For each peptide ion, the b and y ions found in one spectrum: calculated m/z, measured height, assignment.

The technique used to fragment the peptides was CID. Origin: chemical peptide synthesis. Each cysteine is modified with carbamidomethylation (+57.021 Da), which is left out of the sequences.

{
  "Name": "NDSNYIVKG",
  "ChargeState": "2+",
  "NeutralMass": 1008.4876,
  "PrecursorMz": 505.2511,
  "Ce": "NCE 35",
  "peakList": [[204.134, 37, "y2"], [230.077, 32, "b2"], [290.179, 1, "y5 2+"], [303.203, 27, "y3"], [317.109, 6, "b3"], [347.200, 1, "y6 2+"], [390.716, 6, "y7 2+"], [416.287, 24, "y4"], [431.152, 5, "b4"], [448.230, 10, "y8 2+"], [467.735, 29, "b8 2+"], [579.350, 15, "y5"], [594.215, 15, "b5"], [693.393, 22, "y6"], [707.299, 24, "b6"], [780.425, 100, "y7"], [806.368, 63, "b7"], [895.452, 8, "y8"]]
}

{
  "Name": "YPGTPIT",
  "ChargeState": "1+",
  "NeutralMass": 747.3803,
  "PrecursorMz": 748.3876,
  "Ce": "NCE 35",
  "peakList": [[233.150, 5, "y2"], [261.123, 4, "b2"], [318.145, 4, "b3"], [330.202, 58, "y3"], [419.193, 89, "b4"], [431.250, 7, "y4"], [488.271, 6, "y5"], [516.245, 7, "b5"], [585.324, 35, "y6"], [629.329, 100, "b6"]]
}

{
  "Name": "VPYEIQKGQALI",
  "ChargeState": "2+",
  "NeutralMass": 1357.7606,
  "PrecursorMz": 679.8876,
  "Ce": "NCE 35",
  "peakList": [[245.186, 7, "y2"], [316.223, 3, "y3"], [360.192, 6, "b3"], [444.282, 2, "y4"], [458.250, 1, "b8 2+"], [489.234, 25, "b4"], [501.303, 2, "y5"], [522.280, 6, "b9 2+"], [557.798, 22, "b10 2+"], [581.827, 8, "y10 2+"], [602.318, 42, "b5"], [614.340, 100, "b11 2+"], [629.398, 21, "y6"], [630.353, 68, "y11 2+"], [730.377, 41, "b6"], [757.457, 19, "y7"], [858.472, 16, "b7"], [870.541, 22, "y8"], [915.493, 3, "b8"], [999.583, 16, "y9"], [1043.552, 18, "b9"], [1114.589, 19, "b10"], [1162.647, 18, "y10"], [1227.673, 4, "b11"], [1259.699, 2, "y11"]]
}

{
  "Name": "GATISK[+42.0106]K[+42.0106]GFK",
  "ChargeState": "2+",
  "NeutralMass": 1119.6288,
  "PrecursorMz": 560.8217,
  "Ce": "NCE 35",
  "peakList": [[230.114, 12, "b3"], [294.181, 12, "y2"], [343.198, 10, "b4"], [351.203, 28, "y3"], [389.727, 5, "y6 2+"], [414.235, 6, "b8 2+"], [430.230, 7, "b5"], [446.269, 30, "y7 2+"], [487.769, 26, "b9 2+"], [496.792, 53, "y8 2+"], [521.308, 25, "y4"], [532.311, 25, "y9 2+"], [600.335, 9, "b6"], [691.414, 19, "y5"], [770.441, 15, "b7"], [778.446, 100, "y6"], [827.462, 13, "b8"], [891.530, 21, "y7"], [974.531, 50, "b9"], [992.578, 13, "y8"]]
}

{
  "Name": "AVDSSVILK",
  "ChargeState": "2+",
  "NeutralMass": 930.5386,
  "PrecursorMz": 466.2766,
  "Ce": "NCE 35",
  "peakList": [[147.113, 2, "y1"], [171.113, 22, "b2"], [260.197, 4, "y2"], [286.140, 5, "b3"], [373.281, 5, "y3"], [430.758, 3, "y8 2+"], [460.204, 1, "b5"], [472.349, 2, "y4"], [559.381, 5, "y5"], [646.413, 10, "y6"], [672.356, 2, "b7"], [761.440, 100, "y7"], [785.440, 3, "b8"]]
}

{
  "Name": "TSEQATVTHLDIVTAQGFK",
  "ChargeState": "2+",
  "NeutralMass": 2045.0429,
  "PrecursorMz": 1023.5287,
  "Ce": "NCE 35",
  "peakList": [[351.203, 3, "y3"], [446.188, 1, "b4"], [479.261, 4, "y4"], [517.225, 4, "b5"], [550.298, 8, "y5"], [614.838, 2, "y11 2+"], [618.273, 2, "b6"], [651.346, 22, "y6"], [665.362, 3, "y12 2+"], [698.359, 2, "b13 2+"], [717.341, 4, "b7"], [748.883, 1, "b14 2+"], [750.414, 15, "y7"], [765.420, 5, "y14 2+"], [800.938, 12, "y15 2+"], [818.389, 2, "b8"], [863.499, 21, "y8"], [864.968, 7, "y16 2+"], [876.942, 4, "b17 2+"], [929.489, 8, "y17 2+"], [950.476, 10, "b18 2+"], [955.448, 13, "b9"], [973.005, 3, "y18 2+"], [978.525, 33, "y9"], [1068.532, 15, "b10"], [1091.609, 33, "y10"], [1183.559, 24, "b11"], [1228.668, 44, "y11"], [1296.643, 19, "b12"], [1329.716, 100, "y12"], [1395.711, 29, "b13"], [1428.785, 23, "y13"], [1496.759, 5, "b14"], [1529.832, 19, "y14"], [1567.796, 5, "b15"], [1600.869, 8, "y15"], [1695.855, 10, "b16"], [1752.876, 3, "b17"], [1899.945, 3, "b18"]]
}